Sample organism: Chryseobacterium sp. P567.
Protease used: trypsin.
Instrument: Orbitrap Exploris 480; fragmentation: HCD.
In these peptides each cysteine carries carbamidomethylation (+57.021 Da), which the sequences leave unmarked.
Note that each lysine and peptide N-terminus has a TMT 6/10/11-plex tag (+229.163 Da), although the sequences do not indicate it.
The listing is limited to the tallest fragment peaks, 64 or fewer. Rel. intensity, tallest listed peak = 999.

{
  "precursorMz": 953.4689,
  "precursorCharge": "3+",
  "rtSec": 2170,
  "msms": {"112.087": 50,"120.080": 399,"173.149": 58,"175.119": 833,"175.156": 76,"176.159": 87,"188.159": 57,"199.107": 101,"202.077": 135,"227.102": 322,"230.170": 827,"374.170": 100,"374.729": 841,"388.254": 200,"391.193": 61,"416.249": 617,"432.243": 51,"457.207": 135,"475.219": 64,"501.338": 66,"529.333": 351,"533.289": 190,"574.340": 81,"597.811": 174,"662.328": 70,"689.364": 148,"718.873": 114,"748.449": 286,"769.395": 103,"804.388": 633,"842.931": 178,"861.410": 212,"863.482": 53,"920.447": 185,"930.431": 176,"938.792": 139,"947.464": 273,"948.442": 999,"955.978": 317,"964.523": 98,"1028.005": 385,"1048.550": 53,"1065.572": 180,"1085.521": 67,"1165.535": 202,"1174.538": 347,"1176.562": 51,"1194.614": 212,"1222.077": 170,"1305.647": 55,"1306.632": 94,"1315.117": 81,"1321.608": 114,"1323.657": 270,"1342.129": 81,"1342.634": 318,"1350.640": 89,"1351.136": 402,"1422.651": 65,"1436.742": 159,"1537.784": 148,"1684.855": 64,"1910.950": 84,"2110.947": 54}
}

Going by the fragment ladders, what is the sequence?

Precursor at m/z 953.4689 and 3+, hence neutral mass 2857.385 Da.

y ladder, starting at 19.018 for water plus a proton, read from the C-terminus:
y1 175.119: +156.101 = R
y3 391.193: +216.074 = possibly D + T, or E + S
y4 748.449: +357.256 = K(+229.16)
y5 863.482: +115.033 = D
y6 964.523: +101.041 = T
y7 1065.572: +101.049 = T
y8 1194.614: +129.042 = E
y9 1323.657: +129.043 = E
y10 1436.742: +113.085 = L/I
y11 1537.784: +101.042 = T
y12 1684.855: +147.071 = F
y14 1910.950: +226.095 = possibly E + P
Interval from the last y ion to the full peptide (MH+): 947.44 = an unread stretch

The b series goes from the N-terminus, and its starting value is a proton (1.007):
b1 416.249: +415.242 = W with the terminal +229.16
b2 529.333: +113.084 = L/I
b3 689.364: +160.031 = C(+57.02)
b4 804.388: +115.024 = D
b5 861.410: +57.022 = G
b6 948.442: +87.032 = S
b8 1174.538: +226.096 = possibly E + P
b9 1321.608: +147.070 = F
b10 1422.651: +101.043 = T
b 2110.947: +688.296 = an unread stretch

The steps fix WLCDGS[226.096]FTLEETTDK[216.074]R, where a mass stands for residues that they leave open. Mass does not tell L from I, so L stands for either.

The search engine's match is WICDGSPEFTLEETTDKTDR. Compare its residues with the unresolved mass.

- PE: calculated 226.095, observed 226.096
- TD: calculated 216.075, observed 216.074
Whole peptide: calculated 2857.385 Da, measured 2857.385.

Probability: 0.99
Explained peaks:
112.087	imm R-17
120.080	imm F
175.119	y1
199.107	internal PE-28
227.102	internal PE
230.170	whole tag
374.170	y3-17
374.729	y4^2+
388.254	a1
391.193	y3
416.249	b1
432.243	y5^2+
475.219	internal PEFT
501.338	a2
529.333	b2
533.289	y7^2+
574.340	internal TDK
597.811	y8^2+
662.328	y9^2+
689.364	b3
718.873	y10^2+
748.449	y4
769.395	y11^2+
804.388	b4
842.931	y12^2+
861.410	b5
863.482	y5
920.447	a6
930.431	b6-18
947.464	precursor-18^3+
948.442	b6
955.978	y14^2+
964.523	y6
1028.005	y16^2+
1048.550	y7-17
1065.572	y7
1085.521	y17^2+
1165.535	y18^2+
1174.538	b8
1194.614	y8
1222.077	y19^2+
1305.647	y9-18
1306.632	y9-17
1321.608	b9
1323.657	y9
1342.634	b19^2+
1422.651	b10
1436.742	y10
1537.784	y11
1684.855	y12
1910.950	y14
2110.947	b16